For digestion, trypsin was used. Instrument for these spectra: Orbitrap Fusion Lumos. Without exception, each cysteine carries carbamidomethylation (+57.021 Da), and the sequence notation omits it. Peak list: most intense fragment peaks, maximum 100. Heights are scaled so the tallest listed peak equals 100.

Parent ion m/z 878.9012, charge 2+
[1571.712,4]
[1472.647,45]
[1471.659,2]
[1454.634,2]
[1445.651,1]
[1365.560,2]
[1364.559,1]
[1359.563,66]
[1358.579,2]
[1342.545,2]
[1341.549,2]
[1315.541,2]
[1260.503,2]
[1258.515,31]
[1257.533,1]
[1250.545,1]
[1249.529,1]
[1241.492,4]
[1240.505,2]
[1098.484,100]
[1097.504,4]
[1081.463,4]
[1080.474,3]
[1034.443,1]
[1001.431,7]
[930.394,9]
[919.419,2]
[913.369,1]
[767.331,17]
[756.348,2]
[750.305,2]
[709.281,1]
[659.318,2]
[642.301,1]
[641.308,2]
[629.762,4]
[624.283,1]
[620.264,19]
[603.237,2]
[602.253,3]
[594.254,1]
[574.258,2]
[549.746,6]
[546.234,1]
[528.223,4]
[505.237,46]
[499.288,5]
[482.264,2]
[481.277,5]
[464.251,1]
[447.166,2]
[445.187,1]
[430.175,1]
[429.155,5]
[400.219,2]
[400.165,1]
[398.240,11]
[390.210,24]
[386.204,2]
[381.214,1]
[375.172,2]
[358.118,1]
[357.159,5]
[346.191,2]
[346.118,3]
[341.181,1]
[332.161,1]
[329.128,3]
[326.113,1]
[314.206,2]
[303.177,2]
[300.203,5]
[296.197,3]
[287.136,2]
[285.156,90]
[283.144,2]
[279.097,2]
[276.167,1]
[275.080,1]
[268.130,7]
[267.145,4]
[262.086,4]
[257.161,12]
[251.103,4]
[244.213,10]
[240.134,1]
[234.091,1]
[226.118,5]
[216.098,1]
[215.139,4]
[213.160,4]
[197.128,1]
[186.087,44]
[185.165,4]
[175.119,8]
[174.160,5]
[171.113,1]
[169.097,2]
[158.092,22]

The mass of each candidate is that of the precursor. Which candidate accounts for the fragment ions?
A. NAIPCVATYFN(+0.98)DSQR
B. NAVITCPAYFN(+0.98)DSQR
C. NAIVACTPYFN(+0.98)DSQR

(B)

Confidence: 99%
Ion assignments:
* 175.119 = y(1)
* 303.177 = y(2)
* 390.210 = y(3)
* 505.237 = y(4)
* 620.264 = y(5)
* 767.331 = y(6)
* 930.394 = y(7)
* 1001.431 = y(8)
* 1098.484 = y(9)
* 549.746 = y(9)^2
* 1258.515 = y(10)
* 629.762 = y(10)^2
* 1359.563 = y(11)
* 1472.647 = y(12)
* 1571.712 = y(13)
* 186.087 = b(2)
* 285.156 = b(3)
* 398.240 = b(4)
* 499.288 = b(5)
* 659.318 = b(6)
* 1454.634 = b(13)
* 602.253 = y(5)-H2O
* 603.237 = y(5)-NH3
* 750.305 = y(6)-NH3
* 913.369 = y(7)-NH3
* 1080.474 = y(9)-H2O
* 1081.463 = y(9)-NH3
* 1240.505 = y(10)-H2O
* 1241.492 = y(10)-NH3
* 1341.549 = y(11)-H2O
* 1342.545 = y(11)-NH3
* 267.145 = b(3)-H2O
* 268.130 = b(3)-NH3
* 381.214 = b(4)-NH3
* 481.277 = b(5)-H2O
* 482.264 = b(5)-NH3
* 641.308 = b(6)-H2O
* 158.092 = a(2)
* 257.161 = a(3)
* 169.097 = int PA
* 171.113 = int AV
* 185.165 = int VI-CO
* 197.128 = int IT-H2O
* 213.160 = int VI
* 215.139 = int IT
* 216.098 = int SQ
* 234.091 = int TC-CO
* 262.086 = int TC
* 296.197 = int VIT-H2O
* 314.206 = int VIT
* 329.128 = int CPA
* 332.161 = int PAY
* 357.159 = int ITC-H2O
* 375.172 = int ITC
* 430.175 = int TCPA
* 594.254 = int PAYFN(+0.98)
* 709.281 = int PAYFN(+0.98)D